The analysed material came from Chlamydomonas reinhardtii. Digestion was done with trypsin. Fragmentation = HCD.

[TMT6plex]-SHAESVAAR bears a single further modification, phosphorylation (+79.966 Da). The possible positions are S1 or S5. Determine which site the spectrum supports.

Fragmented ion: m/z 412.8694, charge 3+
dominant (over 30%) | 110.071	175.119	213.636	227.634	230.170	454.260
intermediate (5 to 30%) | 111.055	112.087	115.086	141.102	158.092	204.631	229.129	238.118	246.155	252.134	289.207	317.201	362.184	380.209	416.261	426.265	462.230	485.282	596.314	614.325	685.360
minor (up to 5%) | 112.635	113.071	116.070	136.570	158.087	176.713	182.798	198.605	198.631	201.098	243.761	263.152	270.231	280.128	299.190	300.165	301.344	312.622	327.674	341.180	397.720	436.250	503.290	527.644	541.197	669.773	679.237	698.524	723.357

Modification site S5, peptide [TMT6plex]-SHAES[Phospho]VAAR. The evidence from b2^2 at 227.634, b1 at 317.201 and b2 at 454.260 fits S5 and not S1.

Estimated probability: 99%
Annotated peaks:
110.071 → imm H
112.087 → imm R-NH3
158.092 → y1-NH3
175.119 → y1
227.634 → b2^2
229.129 → y2-NH3
230.170 → whole tag
246.155 → y2
263.152 → b3^2
289.207 → a1
300.165 → y3-NH3
317.201 → b1
327.674 → b4^2
362.184 → b5-H3PO4^2
380.209 → parent-H3PO4^3
416.261 → y4
426.265 → a2
436.250 → b2-H2O
454.260 → b2
485.282 → y5-H3PO4
614.325 → y6-H3PO4
685.360 → y7-H3PO4
723.357 → b5-H3PO4